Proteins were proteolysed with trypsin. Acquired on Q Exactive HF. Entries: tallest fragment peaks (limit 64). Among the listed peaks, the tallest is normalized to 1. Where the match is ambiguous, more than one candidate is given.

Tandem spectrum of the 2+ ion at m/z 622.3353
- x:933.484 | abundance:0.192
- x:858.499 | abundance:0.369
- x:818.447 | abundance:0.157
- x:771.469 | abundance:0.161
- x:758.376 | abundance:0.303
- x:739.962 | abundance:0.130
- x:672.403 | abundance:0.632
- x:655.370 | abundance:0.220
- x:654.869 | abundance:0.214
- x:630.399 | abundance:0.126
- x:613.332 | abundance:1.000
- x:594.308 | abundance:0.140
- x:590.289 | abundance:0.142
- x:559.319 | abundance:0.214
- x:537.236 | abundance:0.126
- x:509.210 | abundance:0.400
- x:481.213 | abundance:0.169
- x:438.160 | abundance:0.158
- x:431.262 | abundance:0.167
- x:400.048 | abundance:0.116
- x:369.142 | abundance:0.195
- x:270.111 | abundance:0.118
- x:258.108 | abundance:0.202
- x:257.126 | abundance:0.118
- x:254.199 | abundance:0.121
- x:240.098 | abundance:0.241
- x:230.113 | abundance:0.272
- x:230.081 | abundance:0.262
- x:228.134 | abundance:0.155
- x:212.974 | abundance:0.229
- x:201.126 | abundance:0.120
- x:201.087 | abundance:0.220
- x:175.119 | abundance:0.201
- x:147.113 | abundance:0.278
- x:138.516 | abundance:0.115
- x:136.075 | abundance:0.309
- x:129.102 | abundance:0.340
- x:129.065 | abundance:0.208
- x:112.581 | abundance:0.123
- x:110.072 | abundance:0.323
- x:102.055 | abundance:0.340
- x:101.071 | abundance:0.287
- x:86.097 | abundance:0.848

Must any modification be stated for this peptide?
No modifications to list.

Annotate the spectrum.
y1 +K = 147.113, y4 +NGL = 431.262, y5 +Q = 559.319, y6 +L = 672.403, y7 +V = 771.469, y8 +S = 858.499, b3 +QGA = 257.126, y1-H2O = 129.102, y6-NH3 = 655.370, b3-NH3 = 240.098, b4-NH3 = 369.142, a1 = 101.071, prec-H2O(2+) = 613.332, int GA = 129.065, int AE = 201.087, int GAE = 258.108, imm. L/I = 86.097, imm. E = 102.055

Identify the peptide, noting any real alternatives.
- QGAESVLQNGLK (prob. 99%)

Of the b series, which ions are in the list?
b3.

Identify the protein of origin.
Sodium-coupled monocarboxylate transporter 2 (SLC5A12, A7MBD8), residues 580 to 591.

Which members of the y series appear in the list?
y1, y4, y5, y6, y7 and y8.

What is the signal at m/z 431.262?
Assignment for m/z 431.262: y4, i.e. the last 4 residues (NGLK), charge 1+.